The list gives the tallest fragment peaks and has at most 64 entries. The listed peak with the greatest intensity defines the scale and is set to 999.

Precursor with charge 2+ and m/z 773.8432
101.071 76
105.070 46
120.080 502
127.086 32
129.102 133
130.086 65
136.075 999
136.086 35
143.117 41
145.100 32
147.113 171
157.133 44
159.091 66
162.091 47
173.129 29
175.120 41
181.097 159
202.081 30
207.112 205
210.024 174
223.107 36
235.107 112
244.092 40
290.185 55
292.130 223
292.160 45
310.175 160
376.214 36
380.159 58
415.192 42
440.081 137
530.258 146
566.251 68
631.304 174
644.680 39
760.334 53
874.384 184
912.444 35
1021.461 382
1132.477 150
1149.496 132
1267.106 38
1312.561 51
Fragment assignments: 101.071 is immonium Q, 120.080 is immonium F, 129.102 is y1-H2O+, 130.086 is y1-NH3+, 136.075 is immonium Y, 147.113 is y1+, 207.112 is a2+, 235.107 is b2+, 244.092 is int. NE, 292.130 is int. YQ, 310.175 is y2+, 380.159 is b3-H2O+, 530.258 is y4+, 566.251 is y9-H2O++, 631.304 is y5+, 874.384 is y7+, 1021.461 is y8+, 1132.477 is y9-NH3+, 1312.561 is y10+
Proposed peptides:
1. FSYQFNETGYYK: 0.99
Chemical formula: C74H95N15O22
Mass error: -3.7 ppm
Intensity explained: 73%
Cleavages seen: 7 of 11
Protein match: Ubiquitin domain-containing protein (DDB_G0269462, Q55DZ2)
Residues: 1226-1237
Organism: Dictyostelium discoideum

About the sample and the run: The study's record names Dictyostelium discoideum and Salmonella enterica subsp. enterica serovar Typhimurium str. 14028S. Recorded for this sample: fraction: gel slice 2. The enzyme used for digestion was trypsin. Instrument: Q Exactive (fragmentation by HCD).